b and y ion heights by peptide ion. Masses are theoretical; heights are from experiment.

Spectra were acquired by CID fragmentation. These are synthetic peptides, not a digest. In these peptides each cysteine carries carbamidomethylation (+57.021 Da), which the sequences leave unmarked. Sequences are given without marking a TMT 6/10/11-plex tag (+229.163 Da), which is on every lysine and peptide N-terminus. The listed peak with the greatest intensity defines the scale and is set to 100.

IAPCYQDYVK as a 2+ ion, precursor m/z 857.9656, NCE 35
343.254	27	b1
376.276	21	y1
414.291	43	b2
475.344	6	y2
638.407	67	y3
651.323	5	y8++
671.375	8	b4
686.842	9	y9++
753.434	11	y4
834.438	6	b5
881.493	7	y5
962.497	6	b6
1044.556	9	y6
1077.524	65	b7
1204.587	4	y7
1240.587	10	b8
1301.640	100	y8
1339.655	19	b9
1372.677	47	y9

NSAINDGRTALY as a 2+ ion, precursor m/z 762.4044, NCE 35
344.213	5	b1
431.245	4	b2
502.282	9	b3
529.283	6	b8++
579.807	4	b9++
615.366	22	b4
671.867	34	b11++
680.373	100	y6
729.409	8	b5
795.400	3	y7
844.436	81	b6
901.458	2	b7
909.442	6	y8
1022.527	5	y9
1093.564	5	y10
1180.596	6	y11

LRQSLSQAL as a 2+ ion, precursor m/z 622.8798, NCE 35
203.139	2	y2
343.254	3	b1
357.727	3	b4++
414.269	4	b5++
457.785	8	b6++
499.355	5	b2
521.814	100	b7++
531.314	2	y5
557.333	61	b8++
714.446	2	b4
827.530	7	b5
902.505	4	y8
914.562	7	b6
1042.621	6	b7
1113.658	2	b8